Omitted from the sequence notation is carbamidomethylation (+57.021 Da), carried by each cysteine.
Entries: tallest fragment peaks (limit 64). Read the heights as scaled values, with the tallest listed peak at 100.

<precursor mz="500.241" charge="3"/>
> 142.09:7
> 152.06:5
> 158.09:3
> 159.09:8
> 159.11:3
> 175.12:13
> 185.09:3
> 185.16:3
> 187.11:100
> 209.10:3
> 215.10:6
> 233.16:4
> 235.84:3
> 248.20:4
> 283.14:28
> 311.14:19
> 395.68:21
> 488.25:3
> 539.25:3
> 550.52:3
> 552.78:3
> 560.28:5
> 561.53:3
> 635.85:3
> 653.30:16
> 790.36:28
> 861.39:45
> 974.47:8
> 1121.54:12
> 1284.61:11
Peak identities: 175.12 y1 | 539.25 y4 | 653.30 y5 | 790.36 y6 | 395.68 y6^2 | 861.39 y7 | 974.47 y8 | 1121.54 y9 | 1284.61 y10 | 215.10 b2 | 158.09 y1-NH3 | 187.11 a2 | 209.10 internal AH | 283.14 internal YF-CO | 311.14 internal YF
Possible identities: {"DVYFLAHNSNYR": 0.99}
Theoretical neutral mass: 1497.7001 Da | Matched intensity: 84% | Bond coverage: 8 of 11 | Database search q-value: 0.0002 | From protein: Uncharacterized protein F23B12.7 (F23B12.7, Q19753) | Residues the ladder does not order: D1-V2, S9-Y11

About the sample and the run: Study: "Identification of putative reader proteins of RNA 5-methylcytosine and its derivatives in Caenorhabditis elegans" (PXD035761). The sample originates from Caenorhabditis elegans. Enzymatic digestion was performed using trypsin. The instrument in this experiment was Q Exactive. The software merged each recognised isotope cluster into one peak at charge 1.